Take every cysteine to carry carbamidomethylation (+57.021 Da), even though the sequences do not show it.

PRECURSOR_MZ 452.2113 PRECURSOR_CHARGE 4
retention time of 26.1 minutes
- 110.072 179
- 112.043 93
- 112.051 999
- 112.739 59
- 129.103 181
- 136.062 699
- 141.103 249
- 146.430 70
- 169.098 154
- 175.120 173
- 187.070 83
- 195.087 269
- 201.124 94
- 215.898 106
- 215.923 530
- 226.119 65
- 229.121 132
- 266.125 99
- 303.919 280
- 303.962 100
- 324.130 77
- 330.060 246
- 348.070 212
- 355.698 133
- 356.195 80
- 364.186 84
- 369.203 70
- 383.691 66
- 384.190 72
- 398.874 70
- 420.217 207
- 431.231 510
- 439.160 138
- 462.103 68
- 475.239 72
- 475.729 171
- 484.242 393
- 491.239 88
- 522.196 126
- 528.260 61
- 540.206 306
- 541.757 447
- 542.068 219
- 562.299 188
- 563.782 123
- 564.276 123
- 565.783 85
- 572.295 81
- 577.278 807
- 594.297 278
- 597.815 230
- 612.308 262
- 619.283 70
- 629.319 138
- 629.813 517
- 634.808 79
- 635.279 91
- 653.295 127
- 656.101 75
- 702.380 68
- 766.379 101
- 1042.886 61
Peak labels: y1 = 175.120 | y3 = 369.203 | y6^2 = 355.698 | y7^2 = 420.217 | y8^2 = 484.242 | y9^2 = 541.757 | y10^2 = 577.278 | b2 = 195.087 | b3 = 324.130 | b4 = 439.160 | b5 = 540.206 | b6 = 653.295 | y8-H2O^2 = 475.239 | y8-NH3^2 = 475.729 | b5-H2O = 522.196 | b6-H2O = 635.279 | immonium H = 110.072
Possible peptides:
#1 GHEDTIADQEANRHGR (confident)
PTMs: none
Monoisotopic mass: 1804.8201 Da
Precursor mass error: -2.2 ppm
Intensity explained: 31%
Backbone bonds with an ion: 11 of 15
Species: Mus musculus
Precursor neutral mass: 1804.816 Da

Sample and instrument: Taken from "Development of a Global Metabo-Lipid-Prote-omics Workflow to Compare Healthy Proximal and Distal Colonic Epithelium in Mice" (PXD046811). Taxonomy: Mus musculus. Recorded for this sample: genotype: wild type; health: healthy. Digest: trypsin. MS instrument: Q Exactive HF-X | fragmentation: HCD.